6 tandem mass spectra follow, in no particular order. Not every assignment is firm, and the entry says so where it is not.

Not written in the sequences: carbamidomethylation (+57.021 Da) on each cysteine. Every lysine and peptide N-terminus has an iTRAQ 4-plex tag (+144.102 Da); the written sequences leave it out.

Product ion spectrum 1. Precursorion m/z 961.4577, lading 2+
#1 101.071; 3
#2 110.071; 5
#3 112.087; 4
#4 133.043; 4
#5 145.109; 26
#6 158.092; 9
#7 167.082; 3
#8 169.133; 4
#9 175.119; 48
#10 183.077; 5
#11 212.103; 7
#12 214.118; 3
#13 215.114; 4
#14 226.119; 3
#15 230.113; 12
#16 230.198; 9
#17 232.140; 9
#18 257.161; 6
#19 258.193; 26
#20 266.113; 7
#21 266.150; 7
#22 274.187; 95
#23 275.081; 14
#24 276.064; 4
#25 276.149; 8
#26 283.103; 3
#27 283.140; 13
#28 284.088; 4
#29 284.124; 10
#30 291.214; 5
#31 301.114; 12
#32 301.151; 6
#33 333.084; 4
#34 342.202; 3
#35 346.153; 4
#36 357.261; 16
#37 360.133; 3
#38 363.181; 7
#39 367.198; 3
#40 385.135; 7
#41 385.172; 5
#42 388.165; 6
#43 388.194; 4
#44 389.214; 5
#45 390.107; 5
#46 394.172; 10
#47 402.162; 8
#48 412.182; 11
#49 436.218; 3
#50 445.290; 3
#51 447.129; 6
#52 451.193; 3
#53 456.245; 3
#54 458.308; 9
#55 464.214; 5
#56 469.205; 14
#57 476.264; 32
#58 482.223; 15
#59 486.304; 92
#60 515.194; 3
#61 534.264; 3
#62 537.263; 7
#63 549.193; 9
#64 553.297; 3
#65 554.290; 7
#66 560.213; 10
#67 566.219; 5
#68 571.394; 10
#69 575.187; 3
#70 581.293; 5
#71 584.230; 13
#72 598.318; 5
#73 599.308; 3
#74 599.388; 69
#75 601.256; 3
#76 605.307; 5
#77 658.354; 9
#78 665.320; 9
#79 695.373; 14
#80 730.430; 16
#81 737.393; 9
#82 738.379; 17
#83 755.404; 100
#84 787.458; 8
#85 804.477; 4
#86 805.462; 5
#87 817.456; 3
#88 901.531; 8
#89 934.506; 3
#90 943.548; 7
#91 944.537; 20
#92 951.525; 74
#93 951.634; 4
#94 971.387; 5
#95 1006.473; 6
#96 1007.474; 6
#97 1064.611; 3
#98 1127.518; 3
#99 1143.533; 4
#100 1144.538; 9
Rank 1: no peptide assigned

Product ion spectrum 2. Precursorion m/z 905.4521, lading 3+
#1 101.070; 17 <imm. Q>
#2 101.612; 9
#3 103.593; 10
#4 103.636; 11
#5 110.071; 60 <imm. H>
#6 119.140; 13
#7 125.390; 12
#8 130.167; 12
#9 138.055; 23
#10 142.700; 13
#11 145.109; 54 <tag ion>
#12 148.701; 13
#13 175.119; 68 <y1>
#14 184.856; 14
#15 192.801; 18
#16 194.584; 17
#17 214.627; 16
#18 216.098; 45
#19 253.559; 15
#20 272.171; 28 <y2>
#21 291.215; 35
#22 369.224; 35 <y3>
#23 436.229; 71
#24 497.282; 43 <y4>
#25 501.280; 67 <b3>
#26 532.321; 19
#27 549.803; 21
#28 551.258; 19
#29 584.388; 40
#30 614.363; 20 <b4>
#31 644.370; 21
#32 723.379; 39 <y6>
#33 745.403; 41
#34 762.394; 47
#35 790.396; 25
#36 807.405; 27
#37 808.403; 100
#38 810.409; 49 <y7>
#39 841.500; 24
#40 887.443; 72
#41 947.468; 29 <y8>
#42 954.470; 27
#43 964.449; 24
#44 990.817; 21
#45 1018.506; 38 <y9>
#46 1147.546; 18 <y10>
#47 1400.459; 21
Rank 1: VEQLSSGLEHDNLEAHSPEQPPR isolated at M+1 [0.98]
Calculated mass: 2712.3225 Da | From protein: Pyridoxal-dependent decarboxylase domain-containing protein 1 (Pdxdc1, Q99K01)

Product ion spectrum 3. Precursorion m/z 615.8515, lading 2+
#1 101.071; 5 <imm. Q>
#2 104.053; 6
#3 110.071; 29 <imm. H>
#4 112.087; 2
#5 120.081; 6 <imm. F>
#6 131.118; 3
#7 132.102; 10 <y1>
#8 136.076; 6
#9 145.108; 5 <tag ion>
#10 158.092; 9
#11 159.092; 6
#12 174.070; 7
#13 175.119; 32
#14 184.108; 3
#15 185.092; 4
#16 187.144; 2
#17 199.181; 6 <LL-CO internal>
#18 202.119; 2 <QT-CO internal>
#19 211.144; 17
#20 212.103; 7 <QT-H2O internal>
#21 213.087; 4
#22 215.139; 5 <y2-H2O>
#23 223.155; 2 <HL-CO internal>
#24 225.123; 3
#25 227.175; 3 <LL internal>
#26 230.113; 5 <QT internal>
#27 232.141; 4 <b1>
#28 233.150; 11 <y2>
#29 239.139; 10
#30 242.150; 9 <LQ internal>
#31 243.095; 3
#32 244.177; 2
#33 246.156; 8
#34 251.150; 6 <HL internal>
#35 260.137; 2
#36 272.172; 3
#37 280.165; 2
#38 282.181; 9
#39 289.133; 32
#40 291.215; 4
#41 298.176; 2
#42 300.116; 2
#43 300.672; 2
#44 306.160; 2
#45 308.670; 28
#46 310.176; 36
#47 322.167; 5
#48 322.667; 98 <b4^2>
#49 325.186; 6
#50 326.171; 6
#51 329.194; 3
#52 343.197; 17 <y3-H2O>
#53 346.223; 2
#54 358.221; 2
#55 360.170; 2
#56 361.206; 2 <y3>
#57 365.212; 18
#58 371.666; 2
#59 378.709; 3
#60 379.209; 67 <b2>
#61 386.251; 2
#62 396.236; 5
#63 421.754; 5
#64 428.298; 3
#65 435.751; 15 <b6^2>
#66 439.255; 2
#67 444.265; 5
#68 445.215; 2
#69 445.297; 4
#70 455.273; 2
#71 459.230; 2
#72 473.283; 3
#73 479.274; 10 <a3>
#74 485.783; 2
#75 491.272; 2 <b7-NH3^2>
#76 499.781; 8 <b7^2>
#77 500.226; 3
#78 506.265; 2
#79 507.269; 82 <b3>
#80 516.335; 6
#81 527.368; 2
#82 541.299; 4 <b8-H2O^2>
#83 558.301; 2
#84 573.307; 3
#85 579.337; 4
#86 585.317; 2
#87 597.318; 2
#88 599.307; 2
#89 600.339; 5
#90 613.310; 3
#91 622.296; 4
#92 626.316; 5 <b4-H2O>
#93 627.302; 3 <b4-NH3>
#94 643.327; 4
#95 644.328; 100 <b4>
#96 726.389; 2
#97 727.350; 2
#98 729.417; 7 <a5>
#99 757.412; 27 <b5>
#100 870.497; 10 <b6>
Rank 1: SFQHLLQTL [0.99]
Calculated mass: 1229.6890 Da

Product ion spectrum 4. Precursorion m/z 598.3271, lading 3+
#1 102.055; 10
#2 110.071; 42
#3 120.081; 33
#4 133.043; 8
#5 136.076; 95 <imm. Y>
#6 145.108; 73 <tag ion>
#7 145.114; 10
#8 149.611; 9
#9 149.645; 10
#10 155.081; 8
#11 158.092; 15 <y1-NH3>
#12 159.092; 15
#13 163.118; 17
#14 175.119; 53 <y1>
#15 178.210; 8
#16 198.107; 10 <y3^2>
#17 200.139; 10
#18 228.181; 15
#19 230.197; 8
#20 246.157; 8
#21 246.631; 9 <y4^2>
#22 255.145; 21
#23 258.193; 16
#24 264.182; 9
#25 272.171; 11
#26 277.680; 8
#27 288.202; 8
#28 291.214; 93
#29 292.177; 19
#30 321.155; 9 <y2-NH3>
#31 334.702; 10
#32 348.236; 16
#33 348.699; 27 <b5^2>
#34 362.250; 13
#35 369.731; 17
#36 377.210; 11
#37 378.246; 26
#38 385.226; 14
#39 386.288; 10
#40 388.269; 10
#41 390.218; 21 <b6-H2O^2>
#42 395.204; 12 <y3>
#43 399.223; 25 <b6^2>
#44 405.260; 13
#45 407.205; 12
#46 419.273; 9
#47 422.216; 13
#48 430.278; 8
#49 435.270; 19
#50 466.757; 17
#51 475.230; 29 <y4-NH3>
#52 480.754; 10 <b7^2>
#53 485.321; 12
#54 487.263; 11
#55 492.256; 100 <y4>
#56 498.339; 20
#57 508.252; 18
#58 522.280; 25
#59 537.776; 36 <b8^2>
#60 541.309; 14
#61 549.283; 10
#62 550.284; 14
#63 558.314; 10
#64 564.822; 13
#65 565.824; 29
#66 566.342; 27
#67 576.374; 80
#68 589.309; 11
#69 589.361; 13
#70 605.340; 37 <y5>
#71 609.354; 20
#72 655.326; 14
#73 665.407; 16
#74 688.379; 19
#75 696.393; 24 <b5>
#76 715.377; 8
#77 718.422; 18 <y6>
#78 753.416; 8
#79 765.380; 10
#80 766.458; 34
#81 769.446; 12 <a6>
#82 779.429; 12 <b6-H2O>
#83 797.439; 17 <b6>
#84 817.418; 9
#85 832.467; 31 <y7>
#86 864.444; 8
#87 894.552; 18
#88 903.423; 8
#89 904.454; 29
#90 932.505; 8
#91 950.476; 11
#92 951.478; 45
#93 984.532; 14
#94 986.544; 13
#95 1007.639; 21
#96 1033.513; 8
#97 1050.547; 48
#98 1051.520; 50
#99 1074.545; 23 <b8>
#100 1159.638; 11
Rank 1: RPSPNTYNILPGYR isolated at M+1 [0.99]
Calculated mass: 1790.9550 Da | From protein: Protein STPG3 (Stpg3, A2RSX4)

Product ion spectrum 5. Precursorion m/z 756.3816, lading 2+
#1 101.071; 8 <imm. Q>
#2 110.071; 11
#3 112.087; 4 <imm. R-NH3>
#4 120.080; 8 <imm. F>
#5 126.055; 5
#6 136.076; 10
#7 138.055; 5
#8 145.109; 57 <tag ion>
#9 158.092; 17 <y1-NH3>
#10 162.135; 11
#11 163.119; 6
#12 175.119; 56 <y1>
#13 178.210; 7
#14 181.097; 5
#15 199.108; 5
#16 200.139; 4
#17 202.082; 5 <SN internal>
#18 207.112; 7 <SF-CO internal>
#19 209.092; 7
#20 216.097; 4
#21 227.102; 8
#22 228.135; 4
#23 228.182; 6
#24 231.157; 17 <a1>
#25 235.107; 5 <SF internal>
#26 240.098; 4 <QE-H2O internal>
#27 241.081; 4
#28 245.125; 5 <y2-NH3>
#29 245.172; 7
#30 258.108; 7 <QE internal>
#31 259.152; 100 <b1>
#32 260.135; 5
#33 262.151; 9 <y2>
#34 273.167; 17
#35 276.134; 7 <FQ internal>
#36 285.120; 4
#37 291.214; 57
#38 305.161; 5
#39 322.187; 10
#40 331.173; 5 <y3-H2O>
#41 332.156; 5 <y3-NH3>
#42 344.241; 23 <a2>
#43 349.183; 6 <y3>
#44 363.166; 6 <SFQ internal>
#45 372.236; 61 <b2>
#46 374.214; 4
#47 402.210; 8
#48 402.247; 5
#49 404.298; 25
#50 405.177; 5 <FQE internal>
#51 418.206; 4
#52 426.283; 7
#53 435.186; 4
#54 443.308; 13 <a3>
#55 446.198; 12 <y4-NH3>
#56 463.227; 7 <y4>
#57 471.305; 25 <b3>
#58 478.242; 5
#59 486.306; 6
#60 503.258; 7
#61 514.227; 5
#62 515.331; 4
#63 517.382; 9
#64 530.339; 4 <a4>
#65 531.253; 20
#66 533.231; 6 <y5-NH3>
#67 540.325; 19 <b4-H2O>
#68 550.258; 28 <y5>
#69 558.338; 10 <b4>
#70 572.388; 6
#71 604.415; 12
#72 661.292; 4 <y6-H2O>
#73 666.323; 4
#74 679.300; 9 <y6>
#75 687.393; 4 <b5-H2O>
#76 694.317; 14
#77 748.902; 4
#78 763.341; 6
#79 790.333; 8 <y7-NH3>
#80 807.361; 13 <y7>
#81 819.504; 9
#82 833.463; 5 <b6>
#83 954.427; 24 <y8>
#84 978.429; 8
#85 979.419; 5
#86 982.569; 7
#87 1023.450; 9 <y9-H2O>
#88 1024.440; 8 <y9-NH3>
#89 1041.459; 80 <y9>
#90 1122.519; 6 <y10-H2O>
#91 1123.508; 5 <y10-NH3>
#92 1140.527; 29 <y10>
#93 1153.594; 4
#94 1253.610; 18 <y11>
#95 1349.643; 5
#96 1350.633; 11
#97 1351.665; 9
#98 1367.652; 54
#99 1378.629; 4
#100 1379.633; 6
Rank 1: NLVSFQESNSSR [0.99]
Calculated mass: 1510.7498 Da | From protein: Tektin-3 (Tekt3, Q6X6Z7)

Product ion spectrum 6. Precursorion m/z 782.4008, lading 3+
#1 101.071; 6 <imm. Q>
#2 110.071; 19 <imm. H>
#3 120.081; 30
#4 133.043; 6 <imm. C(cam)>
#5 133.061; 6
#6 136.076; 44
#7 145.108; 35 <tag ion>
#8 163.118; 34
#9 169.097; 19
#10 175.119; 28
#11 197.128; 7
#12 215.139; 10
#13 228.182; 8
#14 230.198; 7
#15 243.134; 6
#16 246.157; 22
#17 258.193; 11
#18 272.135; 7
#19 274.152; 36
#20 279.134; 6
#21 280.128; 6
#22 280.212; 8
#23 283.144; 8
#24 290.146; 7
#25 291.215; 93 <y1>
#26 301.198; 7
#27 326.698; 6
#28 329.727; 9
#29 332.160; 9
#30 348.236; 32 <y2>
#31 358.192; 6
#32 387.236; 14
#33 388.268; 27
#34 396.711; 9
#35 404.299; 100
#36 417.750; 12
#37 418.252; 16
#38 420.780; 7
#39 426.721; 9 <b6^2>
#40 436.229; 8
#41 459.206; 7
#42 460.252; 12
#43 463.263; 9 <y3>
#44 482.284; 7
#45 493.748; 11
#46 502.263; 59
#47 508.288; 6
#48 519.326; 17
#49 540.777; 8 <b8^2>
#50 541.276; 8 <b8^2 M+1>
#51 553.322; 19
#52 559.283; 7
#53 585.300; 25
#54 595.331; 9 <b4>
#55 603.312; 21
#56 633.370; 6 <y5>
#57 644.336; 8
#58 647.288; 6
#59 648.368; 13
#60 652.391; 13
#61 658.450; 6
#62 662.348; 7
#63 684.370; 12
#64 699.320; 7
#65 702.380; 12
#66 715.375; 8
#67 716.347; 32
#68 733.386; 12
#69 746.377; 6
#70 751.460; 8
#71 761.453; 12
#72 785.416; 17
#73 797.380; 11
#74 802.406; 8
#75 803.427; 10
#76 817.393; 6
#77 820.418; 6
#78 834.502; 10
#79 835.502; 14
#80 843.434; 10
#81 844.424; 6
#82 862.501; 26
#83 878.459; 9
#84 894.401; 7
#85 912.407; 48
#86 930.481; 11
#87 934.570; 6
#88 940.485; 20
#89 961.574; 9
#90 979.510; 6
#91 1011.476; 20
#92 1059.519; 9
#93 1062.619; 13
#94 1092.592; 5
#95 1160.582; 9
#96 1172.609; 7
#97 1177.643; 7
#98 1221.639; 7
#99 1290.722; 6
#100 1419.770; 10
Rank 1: ALHEQEIDCQLVEAVDGK isolated at M+3 [0.35]; else PLTAQESEEPDRSLEDIK [0.15]; else ALHEQEIDCQ(+0.98)LVEAVDGK isolated at M+2 [0.10]; else something unlisted [0.40]

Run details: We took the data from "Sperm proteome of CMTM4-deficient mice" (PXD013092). organism=Mus musculus. The sample: material: sperm; itraq mix: Cmtm4 knockout and wild type. Proteolytic enzyme: trypsin. MS/MS acquired on Q Exactive.